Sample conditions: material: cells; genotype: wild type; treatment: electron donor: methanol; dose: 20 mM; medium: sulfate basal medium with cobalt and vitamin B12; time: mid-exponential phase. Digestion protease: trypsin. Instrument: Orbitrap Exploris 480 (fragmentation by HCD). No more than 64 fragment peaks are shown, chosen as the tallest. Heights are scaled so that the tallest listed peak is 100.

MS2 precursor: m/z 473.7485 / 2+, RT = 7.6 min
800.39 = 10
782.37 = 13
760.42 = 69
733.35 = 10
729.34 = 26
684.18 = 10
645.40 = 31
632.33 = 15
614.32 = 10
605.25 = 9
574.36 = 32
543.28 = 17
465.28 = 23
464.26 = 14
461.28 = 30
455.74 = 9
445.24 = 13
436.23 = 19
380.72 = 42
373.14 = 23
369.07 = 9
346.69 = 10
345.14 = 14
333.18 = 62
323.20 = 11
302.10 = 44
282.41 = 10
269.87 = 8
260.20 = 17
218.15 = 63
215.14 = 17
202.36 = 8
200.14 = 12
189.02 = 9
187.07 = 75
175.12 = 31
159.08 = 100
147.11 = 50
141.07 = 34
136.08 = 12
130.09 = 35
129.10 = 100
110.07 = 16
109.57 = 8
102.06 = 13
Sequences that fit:
- DADKQEIK [probable]
Mods: none | Calculated mass: 945.4767 Da | Precursor mass error: +6.0 ppm | Intensity explained: 51% | Bonds covered: 4 of 7 | From protein: Phage tail protein (Tail_P2_I) (SAMN02745219_03374, A0A1M6M9P3) | Position in protein: 153-160 | Precursor neutral mass: 945.482 Da | Order not fixed by the main ion series: D1-A2, K4-E6
Assigned peaks: 147.11 [y1 +K], 260.20 [y2 +I], 645.40 [y5 +KQE], 323.20 [y5++], 760.42 [y6 +D], 380.72 [y6++], 187.07 [b2 +DA], 302.10 [b3 +D], 800.39 [b7], 129.10 [y1-H2O], 130.09 [y1-NH3], 782.37 [b7-H2O], 159.08 [a2], 102.06 [immonium E]